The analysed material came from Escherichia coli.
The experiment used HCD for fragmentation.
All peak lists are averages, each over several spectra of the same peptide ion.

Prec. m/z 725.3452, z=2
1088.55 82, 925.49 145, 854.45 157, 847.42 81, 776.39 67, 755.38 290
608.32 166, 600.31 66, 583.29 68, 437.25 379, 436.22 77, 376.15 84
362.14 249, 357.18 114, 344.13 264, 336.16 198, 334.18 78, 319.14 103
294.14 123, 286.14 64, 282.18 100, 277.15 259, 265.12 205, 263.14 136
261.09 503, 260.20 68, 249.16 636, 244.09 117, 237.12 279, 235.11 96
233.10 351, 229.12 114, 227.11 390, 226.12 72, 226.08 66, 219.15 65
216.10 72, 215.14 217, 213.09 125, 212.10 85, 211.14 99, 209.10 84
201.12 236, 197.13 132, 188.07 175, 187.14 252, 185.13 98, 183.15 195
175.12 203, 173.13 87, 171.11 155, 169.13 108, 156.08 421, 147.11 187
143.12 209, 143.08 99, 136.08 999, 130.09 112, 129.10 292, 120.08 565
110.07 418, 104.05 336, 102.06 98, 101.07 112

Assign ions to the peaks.
156.08 y1; 227.11 y2; 437.25 y4; 608.32 y6; 755.38 y7; 854.45 y8; 925.49 y9; 1088.55 y10; 261.09 b2; 362.14 b3; 209.10 y2-H2O; 344.13 b3-H2O; 233.10 a2; 143.12 AV-CO internal; 171.11 AV internal; 183.15 PI-CO internal; 185.13 IA internal; 211.14 PI internal; 212.10 NP internal; 235.11 YA internal; 237.12 TY-CO internal; 265.12 TY internal; 282.18 PIA internal; 319.14 FGN internal; 334.18 YAV internal; 336.16 TYA internal; 102.06 imm. E; 104.05 imm. M; 110.07 imm. H; 120.08 imm. F; 136.08 imm. Y

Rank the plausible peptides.
- METYAVFGNPIAH (confidence 99%)

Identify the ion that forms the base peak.
The identity of the m/z 136.08 peak is imm. Y: the immonium ion of tyrosine.

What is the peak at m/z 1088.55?
m/z: 1088.55 | Ion: y10 | Description: the last 10 residues (YAVFGNPIAH), charge 1+